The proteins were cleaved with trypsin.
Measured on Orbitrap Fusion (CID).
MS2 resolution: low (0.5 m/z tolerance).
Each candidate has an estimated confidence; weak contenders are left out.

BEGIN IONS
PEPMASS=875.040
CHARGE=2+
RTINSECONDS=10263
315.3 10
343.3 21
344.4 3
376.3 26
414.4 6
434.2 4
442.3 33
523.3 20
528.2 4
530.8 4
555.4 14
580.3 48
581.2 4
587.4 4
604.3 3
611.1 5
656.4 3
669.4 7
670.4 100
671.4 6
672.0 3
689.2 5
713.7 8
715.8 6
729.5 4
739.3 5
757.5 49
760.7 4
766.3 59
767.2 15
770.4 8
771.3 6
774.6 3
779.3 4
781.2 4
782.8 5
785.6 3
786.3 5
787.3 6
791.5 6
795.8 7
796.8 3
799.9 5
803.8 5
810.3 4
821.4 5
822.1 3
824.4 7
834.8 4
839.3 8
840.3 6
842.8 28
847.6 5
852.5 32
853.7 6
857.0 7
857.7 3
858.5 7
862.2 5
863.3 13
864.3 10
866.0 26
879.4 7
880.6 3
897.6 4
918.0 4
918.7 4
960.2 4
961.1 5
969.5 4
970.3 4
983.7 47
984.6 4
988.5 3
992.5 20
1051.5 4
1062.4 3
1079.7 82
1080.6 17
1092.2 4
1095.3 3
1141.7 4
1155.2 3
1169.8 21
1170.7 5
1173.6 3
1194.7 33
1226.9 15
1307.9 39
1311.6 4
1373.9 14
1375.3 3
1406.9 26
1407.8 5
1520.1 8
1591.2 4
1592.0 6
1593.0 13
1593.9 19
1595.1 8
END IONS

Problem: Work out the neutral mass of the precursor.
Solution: 1748.065 Da, the result of (m/z minus 1.00728) times 2.

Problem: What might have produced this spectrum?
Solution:
- (tmt)-LVIDSIIWGFK(tmt): 99%

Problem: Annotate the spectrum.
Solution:
mz,ion
670.4,b4+
1079.7,y7+
766.3,y4+
757.5,b5+
580.3,y3+
983.7,b7+
1307.9,y9+
1194.7,y8+
442.3,b2+
852.5,b6-H2O+
376.3,y1+
1406.9,y10+
866.0,precursor-H2O++
343.3,b1+
1169.8,b8+
992.5,y6+
523.3,y2+
1080.6,y7+ iso1
767.2,y4+ iso1
1226.9,b9+
555.4,b3+
1373.9,b10+
315.3,a1+
853.7,b6-H2O+ iso1
671.4,b4+ iso1
414.4,a2+
1170.7,b8+ iso1
1407.8,y10+ iso1
984.6,b7+ iso1
581.2,y3+ iso1
729.5,a5+

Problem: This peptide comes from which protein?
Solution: Ribosomal protein L19 (PAPYR_10548, A0ABQ8U7J0), residues 849 to 859.